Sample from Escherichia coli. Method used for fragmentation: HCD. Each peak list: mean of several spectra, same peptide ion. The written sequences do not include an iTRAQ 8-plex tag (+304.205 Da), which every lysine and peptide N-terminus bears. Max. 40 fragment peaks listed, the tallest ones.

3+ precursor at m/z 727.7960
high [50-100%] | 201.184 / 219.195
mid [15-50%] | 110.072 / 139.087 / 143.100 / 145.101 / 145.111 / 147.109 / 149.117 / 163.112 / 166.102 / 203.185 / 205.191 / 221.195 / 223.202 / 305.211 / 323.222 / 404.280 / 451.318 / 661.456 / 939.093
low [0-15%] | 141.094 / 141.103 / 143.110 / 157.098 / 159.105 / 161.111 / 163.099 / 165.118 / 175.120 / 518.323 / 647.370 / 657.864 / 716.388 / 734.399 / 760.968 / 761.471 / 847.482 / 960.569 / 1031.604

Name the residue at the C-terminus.
The residue is lysine (K).

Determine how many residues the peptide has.
12 residues.

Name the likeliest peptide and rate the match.
VNESLLAGKPIK, probability 99%

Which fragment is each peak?
m/z 305.211: tag ion
m/z 404.280: b1
m/z 451.318: y1
m/z 518.323: b2
m/z 647.370: b3
m/z 661.456: y3
m/z 716.388: b4-H2O
m/z 734.399: b4
m/z 760.968: b9^2+
m/z 761.471: b9^2+ M+1
m/z 847.482: b5
m/z 960.569: b6
m/z 1031.604: b7

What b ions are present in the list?
b1, b2, b3, b4, b5, b6, b7 and b9.

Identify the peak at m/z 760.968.
The peak at m/z 760.968 is assigned to b9^2+, which represents the first 9 residues (VNESLLAGK), charge 2+.

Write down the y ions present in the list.
y1 and y3.

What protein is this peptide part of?
Erythronate-4-phosphate dehydrogenase (pdxB, P05459), residues 49 to 60.